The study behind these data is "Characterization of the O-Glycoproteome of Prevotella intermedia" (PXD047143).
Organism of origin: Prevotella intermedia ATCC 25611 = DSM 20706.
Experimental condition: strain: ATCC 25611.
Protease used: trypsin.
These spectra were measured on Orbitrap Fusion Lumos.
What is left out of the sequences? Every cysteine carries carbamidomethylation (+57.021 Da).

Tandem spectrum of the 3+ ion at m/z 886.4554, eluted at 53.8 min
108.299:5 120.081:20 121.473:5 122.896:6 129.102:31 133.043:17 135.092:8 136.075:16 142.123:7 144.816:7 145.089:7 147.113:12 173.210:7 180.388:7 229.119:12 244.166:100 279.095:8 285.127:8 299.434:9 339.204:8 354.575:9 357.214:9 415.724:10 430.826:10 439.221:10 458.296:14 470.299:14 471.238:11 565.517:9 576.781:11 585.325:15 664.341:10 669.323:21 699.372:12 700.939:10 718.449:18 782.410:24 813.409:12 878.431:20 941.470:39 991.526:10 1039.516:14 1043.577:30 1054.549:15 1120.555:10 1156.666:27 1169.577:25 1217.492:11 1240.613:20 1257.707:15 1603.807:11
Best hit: KLDLDNNQLDACTIN[-17.0265]DILFTIPK (prob. 0.70)
Neutral mass: 2656.344 Da
Labelled peaks:
108.299 5 n/a
120.081 20 immonium F
121.473 5 n/a
122.896 6 n/a
129.102 31 y1-H2O
133.043 17 immonium C(cam)
135.092 8 n/a
136.075 16 n/a
142.123 7 n/a
144.816 7 n/a
145.089 7 n/a
147.113 12 y1
173.210 7 n/a
180.388 7 n/a
229.119 12 LD internal
244.166 100 y2
279.095 8 n/a
285.127 8 n/a
299.434 9 n/a
339.204 8 b3-H2O
354.575 9 n/a
357.214 9 b3
415.724 10 n/a
430.826 10 n/a
439.221 10 IN[-17.0265]DI internal
458.296 14 y4
470.299 14 b4
471.238 11 b8++
565.517 9 n/a
576.781 11 b10-NH3++
585.325 15 b5
664.341 10 n/a
669.323 21 n/a
699.372 12 b6
700.939 10 n/a
718.449 18 y6
782.410 24 n/a
813.409 12 b7
878.431 20 n/a
941.470 39 b8
991.526 10 n/a
1039.516 14 n/a
1043.577 30 y9
1054.549 15 b9
1120.555 10 n/a
1156.666 27 y10
1169.577 25 b10
1217.492 11 n/a
1240.613 20 b11
1257.707 15 y11
1603.807 11 y14